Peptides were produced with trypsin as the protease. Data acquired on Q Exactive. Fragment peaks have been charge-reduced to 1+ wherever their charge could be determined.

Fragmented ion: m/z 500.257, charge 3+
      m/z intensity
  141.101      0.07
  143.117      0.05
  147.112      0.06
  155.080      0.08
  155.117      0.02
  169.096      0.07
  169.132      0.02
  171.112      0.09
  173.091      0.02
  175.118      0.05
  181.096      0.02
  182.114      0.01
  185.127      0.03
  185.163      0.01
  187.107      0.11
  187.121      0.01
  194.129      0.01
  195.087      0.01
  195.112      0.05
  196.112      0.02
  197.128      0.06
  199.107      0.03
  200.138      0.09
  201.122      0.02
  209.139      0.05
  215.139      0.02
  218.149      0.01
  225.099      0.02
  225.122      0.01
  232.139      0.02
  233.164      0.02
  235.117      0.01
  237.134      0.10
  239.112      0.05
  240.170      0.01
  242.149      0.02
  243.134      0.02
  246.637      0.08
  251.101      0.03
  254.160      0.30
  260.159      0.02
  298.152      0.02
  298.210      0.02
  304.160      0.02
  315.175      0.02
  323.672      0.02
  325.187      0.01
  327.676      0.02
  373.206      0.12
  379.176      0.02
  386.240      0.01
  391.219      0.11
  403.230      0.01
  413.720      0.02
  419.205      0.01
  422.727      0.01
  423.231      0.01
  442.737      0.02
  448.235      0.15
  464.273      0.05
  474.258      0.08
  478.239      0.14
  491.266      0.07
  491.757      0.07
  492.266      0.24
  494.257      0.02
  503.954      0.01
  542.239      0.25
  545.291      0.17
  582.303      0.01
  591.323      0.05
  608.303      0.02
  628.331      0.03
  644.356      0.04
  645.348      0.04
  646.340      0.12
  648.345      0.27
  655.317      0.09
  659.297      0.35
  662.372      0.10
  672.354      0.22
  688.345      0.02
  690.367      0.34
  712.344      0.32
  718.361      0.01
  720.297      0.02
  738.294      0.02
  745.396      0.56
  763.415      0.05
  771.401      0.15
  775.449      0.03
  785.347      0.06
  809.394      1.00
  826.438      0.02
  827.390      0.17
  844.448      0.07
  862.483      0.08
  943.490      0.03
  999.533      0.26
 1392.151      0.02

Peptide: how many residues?
The peptide has 13 residues.

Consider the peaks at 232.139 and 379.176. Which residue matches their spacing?
Subtraction gives 147.037, which matches the residue mass of methionine (M) with oxidation (147.035).

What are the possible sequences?
- RPHTPTPGIYM(ox)GR (near certain, 99%)

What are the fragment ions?
143.117: internal GI-CO, 155.080: internal PG, 171.112: internal GI, 175.118: y1, 181.096: internal TP-H2O, 187.107: b3-H2O²⁺, 196.112: b3²⁺, 199.107: internal TP, 232.139: y2, 235.117: internal PH, 237.134: b2-NH3, 239.112: internal HT, 246.637: b4²⁺, 254.160: b2, 315.175: y3-CH4SO, 373.206: b3-H2O, 379.176: y3, 391.219: b3, 413.720: b8-H2O²⁺, 422.727: b8²⁺, 423.231: b8²⁺ iso1, 464.273: a4, 474.258: b4-H2O, 478.239: y4-CH4SO, 492.266: b4, 494.257: precursor-H2O³⁺, 542.239: y4, 591.323: y5-CH4SO, 648.345: y6-CH4SO, 655.317: y5, 662.372: a6, 672.354: b6-H2O, 690.367: b6, 712.344: y6, 745.396: y7-CH4SO, 809.394: y7, 826.438: b8-H2O, 844.448: b8, 943.490: y9-CH4SO